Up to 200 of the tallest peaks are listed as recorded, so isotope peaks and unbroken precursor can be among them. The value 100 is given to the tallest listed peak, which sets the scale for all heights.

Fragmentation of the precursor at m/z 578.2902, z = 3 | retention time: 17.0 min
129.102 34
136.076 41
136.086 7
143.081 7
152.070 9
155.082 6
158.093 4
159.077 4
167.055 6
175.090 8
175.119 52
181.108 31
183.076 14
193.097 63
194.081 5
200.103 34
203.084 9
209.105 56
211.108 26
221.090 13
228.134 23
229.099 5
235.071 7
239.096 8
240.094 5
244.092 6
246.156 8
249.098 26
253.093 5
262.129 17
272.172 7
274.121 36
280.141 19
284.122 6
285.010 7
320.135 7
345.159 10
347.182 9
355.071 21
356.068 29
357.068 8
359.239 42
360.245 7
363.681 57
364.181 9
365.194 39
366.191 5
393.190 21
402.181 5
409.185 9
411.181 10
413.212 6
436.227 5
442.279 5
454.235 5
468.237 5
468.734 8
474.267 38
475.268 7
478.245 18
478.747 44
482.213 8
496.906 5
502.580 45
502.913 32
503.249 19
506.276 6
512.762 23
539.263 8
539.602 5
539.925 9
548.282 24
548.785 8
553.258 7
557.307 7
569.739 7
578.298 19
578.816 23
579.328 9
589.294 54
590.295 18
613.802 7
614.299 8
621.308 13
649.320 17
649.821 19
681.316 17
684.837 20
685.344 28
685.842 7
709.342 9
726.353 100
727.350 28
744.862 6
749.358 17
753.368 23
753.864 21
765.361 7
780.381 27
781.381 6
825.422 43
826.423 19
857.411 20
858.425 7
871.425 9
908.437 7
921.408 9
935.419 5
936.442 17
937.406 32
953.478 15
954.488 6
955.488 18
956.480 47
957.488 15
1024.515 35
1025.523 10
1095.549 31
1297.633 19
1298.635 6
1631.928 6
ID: VQHAAMAAQVHDDIAR 99%
PTMs: none
Error: +0.7 ppm
Intensity explained: 61%
Bond coverage: 14 of 15
Protein: Type I secretion protein CdzA, transmembrane ATPase/peptidase (cdzA, A0A0H3C646)
Protein positions: 605-620
Protein's organism: Caulobacter vibrioides
Residues the ladder does not order: V1-Q2
What each peak is:
175.119 → y1+
246.156 → y2+
359.239 → y3+
474.267 → y4+
589.294 → y5+
726.353 → y6+
363.681 → y6++
825.422 → y7+
413.212 → y7++
953.478 → y8+
1024.515 → y9+
512.762 → y9++
1095.549 → y10+
548.282 → y10++
613.802 → y11++
1297.633 → y12+
649.320 → y12++
684.837 → y13++
753.368 → y14++
502.580 → y14+++
228.134 → b2+
365.194 → b3+
436.227 → b4+
709.342 → b7+
780.381 → b8+
908.437 → b9+
158.093 → y1-NH3+
468.237 → y8-H2O++
468.734 → y8-NH3++
744.862 → y14-NH3++
211.108 → b2-NH3+
347.182 → b3-H2O+
143.081 → int. AA
175.090 → int. AM-CO
181.108 → int. HA-CO
200.103 → int. AQ
203.084 → int. AM
209.105 → int. HA
253.093 → int. HD
274.121 → int. AAM
280.141 → int. HAA
345.159 → int. AAMA
402.181 → int. MAAQ
411.181 → int. HAAM
360.245 → y3+ 13C
364.181 → y6++ 13C
475.268 → y4+ 13C
502.913 → y14+++ 13C
503.249 → y14+++ 13C2
548.785 → y10++ 13C
590.295 → y5+ 13C
614.299 → y11++ 13C
649.821 → y12++ 13C
685.344 → y13++ 13C
685.842 → y13++ 13C2
727.350 → y6+ 13C
753.864 → y14++ 13C
781.381 → b8+ 13C
826.423 → y7+ 13C
954.488 → y8+ 13C
1025.523 → y9+ 13C
1298.635 → y12+ 13C

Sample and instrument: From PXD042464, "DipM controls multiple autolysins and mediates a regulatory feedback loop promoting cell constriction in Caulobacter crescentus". The material is from Caulobacter vibrioides. The digest was prepared with trypsin. The peptide ions were fragmented by HCD; the mass spectrometer was Q Exactive Plus.